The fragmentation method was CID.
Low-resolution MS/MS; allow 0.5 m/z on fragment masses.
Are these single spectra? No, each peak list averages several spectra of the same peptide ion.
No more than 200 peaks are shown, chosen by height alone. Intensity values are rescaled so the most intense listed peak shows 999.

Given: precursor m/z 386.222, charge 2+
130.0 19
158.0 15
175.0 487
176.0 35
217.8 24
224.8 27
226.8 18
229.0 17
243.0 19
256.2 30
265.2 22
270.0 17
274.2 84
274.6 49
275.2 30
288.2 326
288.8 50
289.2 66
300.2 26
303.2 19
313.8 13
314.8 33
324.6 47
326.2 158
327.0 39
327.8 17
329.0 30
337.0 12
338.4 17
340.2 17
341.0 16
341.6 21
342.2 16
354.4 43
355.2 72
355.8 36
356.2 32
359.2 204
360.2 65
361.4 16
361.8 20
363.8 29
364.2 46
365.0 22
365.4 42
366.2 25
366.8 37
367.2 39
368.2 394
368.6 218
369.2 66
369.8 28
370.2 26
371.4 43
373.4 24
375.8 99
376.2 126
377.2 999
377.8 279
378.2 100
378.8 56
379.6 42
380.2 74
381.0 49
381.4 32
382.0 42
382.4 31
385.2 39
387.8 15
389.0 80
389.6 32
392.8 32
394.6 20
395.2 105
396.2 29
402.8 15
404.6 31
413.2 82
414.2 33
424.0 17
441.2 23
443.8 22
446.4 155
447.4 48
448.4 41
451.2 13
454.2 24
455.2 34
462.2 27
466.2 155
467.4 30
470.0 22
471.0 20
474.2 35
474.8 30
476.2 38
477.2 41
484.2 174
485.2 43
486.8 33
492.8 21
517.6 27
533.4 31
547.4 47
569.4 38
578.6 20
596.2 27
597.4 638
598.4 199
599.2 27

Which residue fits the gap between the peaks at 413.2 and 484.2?
The two peaks differ by 71.0; this matches alanine (A), residue mass 71.0.

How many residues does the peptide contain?
7 residues in total.

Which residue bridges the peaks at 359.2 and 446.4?
Spacing 87.2 -> serine (S), residue mass 87.0.

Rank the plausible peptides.
Q(-17.03)LTSAIR
Conf.: 90%

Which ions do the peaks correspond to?
175.0 -> y1 | 274.2 -> y5^2 | 288.2 -> y2 | 326.2 -> b3 | 359.2 -> y3 | 360.2 -> y3 isotope | 377.2 -> parent-H2O^2 | 395.2 -> b4-H2O | 413.2 -> b4 | 446.4 -> y4 | 447.4 -> y4 isotope | 466.2 -> b5-H2O | 467.4 -> b5-H2O isotope | 484.2 -> b5 | 485.2 -> b5 isotope | 597.4 -> b6 | 598.4 -> b6 isotope

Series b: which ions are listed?
b3, b4, b5 and b6.

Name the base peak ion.
m/z 377.2: parent-H2O^2, the whole peptide after loss of water.